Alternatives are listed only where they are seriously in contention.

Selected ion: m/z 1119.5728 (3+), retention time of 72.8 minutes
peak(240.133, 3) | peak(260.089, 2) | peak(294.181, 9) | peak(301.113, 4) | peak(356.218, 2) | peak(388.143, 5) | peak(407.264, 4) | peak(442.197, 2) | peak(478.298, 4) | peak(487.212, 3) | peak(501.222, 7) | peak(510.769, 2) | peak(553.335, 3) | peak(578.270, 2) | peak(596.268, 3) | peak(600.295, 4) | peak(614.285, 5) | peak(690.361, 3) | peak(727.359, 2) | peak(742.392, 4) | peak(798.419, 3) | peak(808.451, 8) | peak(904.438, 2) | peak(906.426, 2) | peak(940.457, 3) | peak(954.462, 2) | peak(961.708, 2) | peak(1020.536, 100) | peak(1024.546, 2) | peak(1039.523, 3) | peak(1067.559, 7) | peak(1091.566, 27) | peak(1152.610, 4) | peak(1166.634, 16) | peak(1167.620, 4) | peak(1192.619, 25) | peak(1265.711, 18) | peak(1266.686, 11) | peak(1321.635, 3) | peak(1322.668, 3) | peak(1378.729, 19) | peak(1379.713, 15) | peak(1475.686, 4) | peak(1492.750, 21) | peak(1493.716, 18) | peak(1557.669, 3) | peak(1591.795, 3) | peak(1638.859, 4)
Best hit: ILEEEKPDLVVLSGDQVNGETAPDTQTAIFK
ID confidence: confident
Calculated monoisotopic mass: 3355.7035 Da
Bond coverage: 15 of 30
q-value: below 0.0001
Protein: Calcineurin-like phosphoesterase domain-containing protein (SMACR_04475, A0A8S8ZWZ4)
Location: 266-296
Precursor neutral mass: 3355.697 Da
Fragment ions: 294.181 is y2, 407.264 is y3, 478.298 is y4, 808.451 is y7, 1020.536 is y9, 510.769 is y9 2+, 1091.566 is y10, 1192.619 is y11, 1492.750 is y14, 1591.795 is y15, 356.218 is b3, 742.392 is b6, 954.462 is b8, 1067.559 is b9, 1166.634 is b10, 1265.711 is b11, 1475.686 is y14-NH3, 260.089 is int. SGD, 301.113 is int. GDQ, 388.143 is int. SGDQ, 501.222 is int. LEEE

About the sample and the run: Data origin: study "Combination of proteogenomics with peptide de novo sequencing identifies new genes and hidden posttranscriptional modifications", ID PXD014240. This one is from Sordaria macrospora. Proteolysis: trypsin.